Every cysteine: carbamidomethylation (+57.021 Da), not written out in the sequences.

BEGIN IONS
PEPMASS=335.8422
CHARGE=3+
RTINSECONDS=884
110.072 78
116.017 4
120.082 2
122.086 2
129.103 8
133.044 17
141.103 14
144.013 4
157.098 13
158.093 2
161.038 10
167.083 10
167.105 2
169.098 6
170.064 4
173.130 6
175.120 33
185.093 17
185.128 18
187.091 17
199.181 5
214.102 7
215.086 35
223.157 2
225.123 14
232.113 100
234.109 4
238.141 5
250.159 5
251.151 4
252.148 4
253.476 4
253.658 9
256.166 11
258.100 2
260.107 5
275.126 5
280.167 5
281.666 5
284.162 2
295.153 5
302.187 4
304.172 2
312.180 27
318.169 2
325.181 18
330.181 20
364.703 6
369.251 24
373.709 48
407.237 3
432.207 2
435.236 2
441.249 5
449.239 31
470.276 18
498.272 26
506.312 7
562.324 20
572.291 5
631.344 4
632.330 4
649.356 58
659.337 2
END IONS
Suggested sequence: CVPSLHHR (99%)
Modifications: only the fixed ones | Formula: C42H68N16O11S | Monoisotopic mass: 1004.4974 Da | Error: +7.3 ppm | Protein: Mitochondrial import inner membrane translocase subunit Tim10 B (TIMM10B, Q9Y5J6) | Species: Homo sapiens | Neutral mass: 1004.505 Da | Order taken from the database: C1-V2
Ion assignments: immonium H at 110.07 | a1 at 133.04 | int. PS-CO at 157.10 | y1-NH3 at 158.09 | int. PS-H2O at 167.08 | y1 at 175.12 | int. PS at 185.09 | int. LH-CO at 223.16 | y3++ at 225.12 | a2 at 232.11 | int. LH at 251.15 | b2 at 260.11 | int. HH at 275.13 | y4++ at 281.67 | int. VPS at 284.16 | y2-NH3 at 295.15 | y2 at 312.18 | y5++ at 325.18 | y6-H2O++ at 364.70 | y6++ at 373.71 | int. PSLH at 435.24 | y3 at 449.24 | y4 at 562.32 | y5-H2O at 631.34 | y5-NH3 at 632.33 | y5 at 649.36

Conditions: Derived from Homo sapiens. Sample conditions: extract: whole proteome; method: triplex SILAC (light/medium/heavy), basic reversed-phase fractionation, Q Exactive; silac mix: light DMSO, medium lenalidomide 1 uM, heavy lenalidomide 10 uM; fraction: 21. The peptides result from digestion with trypsin. Fragmentation | HCD.